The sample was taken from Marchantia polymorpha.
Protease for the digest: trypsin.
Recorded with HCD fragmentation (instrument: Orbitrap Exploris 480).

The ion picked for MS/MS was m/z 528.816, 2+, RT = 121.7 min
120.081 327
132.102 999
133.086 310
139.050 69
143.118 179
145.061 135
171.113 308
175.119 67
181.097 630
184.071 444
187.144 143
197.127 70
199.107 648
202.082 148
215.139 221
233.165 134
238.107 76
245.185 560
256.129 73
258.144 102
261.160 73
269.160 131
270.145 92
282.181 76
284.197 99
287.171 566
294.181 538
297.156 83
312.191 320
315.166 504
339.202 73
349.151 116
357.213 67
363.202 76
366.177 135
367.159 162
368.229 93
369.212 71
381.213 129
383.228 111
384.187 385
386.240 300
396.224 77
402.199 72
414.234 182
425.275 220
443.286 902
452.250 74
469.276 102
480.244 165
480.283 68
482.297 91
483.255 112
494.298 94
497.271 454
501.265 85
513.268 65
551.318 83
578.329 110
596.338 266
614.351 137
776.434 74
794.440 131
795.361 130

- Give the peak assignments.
  y1 = 132.102, y2 = 245.185, y4 = 443.286, b2 = 145.061, b3 = 202.082, b4 = 315.166, b5 = 414.234, b6 = 501.265, b7 = 614.351, y4-H2O = 425.275, b3-H2O = 184.071, b4-H2O = 297.156, b5-H2O = 396.224, b6-H2O = 483.255, b7-H2O = 596.338, b9-H2O = 794.440, a4 = 287.171, a5 = 386.240, internal-SGL = 258.144, internal-IPT-H2O = 294.181, internal-IPT = 312.191, internal-SGLV = 357.213

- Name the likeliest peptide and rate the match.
  - GSGLVSIPTIL 0.99

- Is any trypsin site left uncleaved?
  None present.

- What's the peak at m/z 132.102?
  m/z 132.102 is due to y1, that is, the last residue (L), charge 1+.

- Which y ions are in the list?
  y1, y2 and y4.